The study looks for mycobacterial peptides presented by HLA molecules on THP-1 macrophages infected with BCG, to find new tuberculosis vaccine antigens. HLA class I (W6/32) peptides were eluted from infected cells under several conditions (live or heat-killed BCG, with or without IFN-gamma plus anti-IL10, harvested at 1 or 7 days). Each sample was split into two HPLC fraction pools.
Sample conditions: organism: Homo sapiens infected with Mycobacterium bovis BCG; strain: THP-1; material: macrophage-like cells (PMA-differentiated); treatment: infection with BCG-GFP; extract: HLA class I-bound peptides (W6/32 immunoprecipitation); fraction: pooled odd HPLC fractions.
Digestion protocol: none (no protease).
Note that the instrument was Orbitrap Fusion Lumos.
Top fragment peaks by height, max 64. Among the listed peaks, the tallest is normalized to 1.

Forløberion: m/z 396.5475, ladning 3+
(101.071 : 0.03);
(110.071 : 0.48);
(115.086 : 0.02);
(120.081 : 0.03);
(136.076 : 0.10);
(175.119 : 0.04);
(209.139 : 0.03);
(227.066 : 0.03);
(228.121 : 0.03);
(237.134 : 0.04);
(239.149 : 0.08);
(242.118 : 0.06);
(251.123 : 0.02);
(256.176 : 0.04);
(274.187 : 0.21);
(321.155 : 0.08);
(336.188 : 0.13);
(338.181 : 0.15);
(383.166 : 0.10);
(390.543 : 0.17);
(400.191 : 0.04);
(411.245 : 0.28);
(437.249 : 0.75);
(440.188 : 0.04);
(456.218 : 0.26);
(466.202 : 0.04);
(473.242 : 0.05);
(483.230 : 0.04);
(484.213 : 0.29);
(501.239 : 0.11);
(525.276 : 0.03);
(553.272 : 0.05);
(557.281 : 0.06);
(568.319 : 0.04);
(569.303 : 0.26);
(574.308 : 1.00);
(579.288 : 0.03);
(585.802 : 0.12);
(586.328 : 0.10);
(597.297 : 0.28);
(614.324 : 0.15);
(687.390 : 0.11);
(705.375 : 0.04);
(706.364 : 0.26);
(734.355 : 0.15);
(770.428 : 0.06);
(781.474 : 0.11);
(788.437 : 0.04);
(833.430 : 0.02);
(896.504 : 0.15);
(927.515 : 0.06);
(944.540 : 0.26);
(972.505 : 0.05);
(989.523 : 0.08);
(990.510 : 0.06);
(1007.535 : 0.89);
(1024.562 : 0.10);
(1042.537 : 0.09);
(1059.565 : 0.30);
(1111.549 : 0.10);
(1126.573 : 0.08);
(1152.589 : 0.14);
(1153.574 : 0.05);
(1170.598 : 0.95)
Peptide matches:
- QDRTLHVRY (confident)
Chemical formula: C51H82N18O15; Monoisotopic mass: 1186.6207 Da; Intensity explained: 53%; Cleavages seen: 7 of 8; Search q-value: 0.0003; Measured neutral mass: 1186.621 Da; Order not shown by the fragments: R8-Y9
Fragment ions:
101.071: a1
110.071: imm(H)
136.076: imm(Y)
209.139: internal HV-CO
227.066: b2-NH3
237.134: internal HV
242.118: b4-H2O++
251.123: b4++
256.176: internal VR
321.155: y2-NH3
338.181: y2
383.166: b3-NH3
390.543: p-H2O+++
400.191: b3
437.249: y3
473.242: a4
483.230: b4-H2O
484.213: b4-NH3
501.239: b4
557.281: y4-NH3
574.308: y4
586.328: a5
597.297: b5-NH3
614.324: b5
687.390: y5
734.355: b6-NH3
770.428: y6-H2O
788.437: y6
833.430: b7-NH3
927.515: y7-NH3
944.540: y7
989.523: b8-NH3
1042.537: y8-NH3
1059.565: y8